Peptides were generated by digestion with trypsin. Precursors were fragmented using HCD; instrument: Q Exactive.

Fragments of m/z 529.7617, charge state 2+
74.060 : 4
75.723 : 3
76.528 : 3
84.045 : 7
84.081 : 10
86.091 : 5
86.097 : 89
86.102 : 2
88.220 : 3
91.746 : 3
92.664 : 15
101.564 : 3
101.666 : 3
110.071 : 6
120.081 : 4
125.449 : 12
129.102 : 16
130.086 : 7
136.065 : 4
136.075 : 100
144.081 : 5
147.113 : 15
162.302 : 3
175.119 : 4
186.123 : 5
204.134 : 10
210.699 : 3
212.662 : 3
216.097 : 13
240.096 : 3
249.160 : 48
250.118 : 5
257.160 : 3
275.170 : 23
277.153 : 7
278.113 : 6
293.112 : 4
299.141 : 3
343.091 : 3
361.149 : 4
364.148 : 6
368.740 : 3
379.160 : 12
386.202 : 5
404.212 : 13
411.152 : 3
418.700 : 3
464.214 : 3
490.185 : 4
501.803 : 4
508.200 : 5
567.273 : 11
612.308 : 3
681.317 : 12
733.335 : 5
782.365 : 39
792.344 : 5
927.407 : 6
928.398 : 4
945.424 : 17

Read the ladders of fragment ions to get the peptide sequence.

The neutral mass of the precursor (m/z 529.7617, 2+) is 1057.509 Da.

y series read C-terminus first; origin at water plus a proton (19.018):
y1 147.113: +128.095 = K
y2 204.134: +57.021 = G
y3 275.170: +71.036 = A
y4 404.212: +129.042 = E
y5 567.273: +163.061 = Y
y6 681.317: +114.044 = N
y7 782.365: +101.048 = T
y8 945.424: +163.059 = Y
Remainder from the last y ion to MH+: 113.09 = L/I

This spectrum was matched to IYTNYEAGK, which has a computed mass of 1057.508 Da. Note that the steps do not separate L from I.

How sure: almost certain, 99%
Peak assignments: imm Y (136.075), imm L/I (86.097), a(2) (249.160), y(7) (782.365), y(3) (275.170), y(8) (945.424), y(1)-H2O (129.102), y(1) (147.113), int. TN (216.097), y(4) (404.212), y(6) (681.317), int. YTN (379.160), y(5) (567.273), imm K-NH3 (84.081), y(2) (204.134), b(2) (277.153), imm E-H2O (84.045), y(1)-NH3 (130.086), int. NY (278.113), int. YEA (364.148), y(8)-H2O (927.407), y(2)-H2O (186.123), int. TNYE (508.200), y(4)-H2O (386.202), int. NY-CO (250.118), int. YE (293.112), imm T (74.060), y(8)-NH3 (928.398), int. YTN-H2O (361.149), y(8)-H2O²⁺ (464.214), y(3)-H2O (257.160)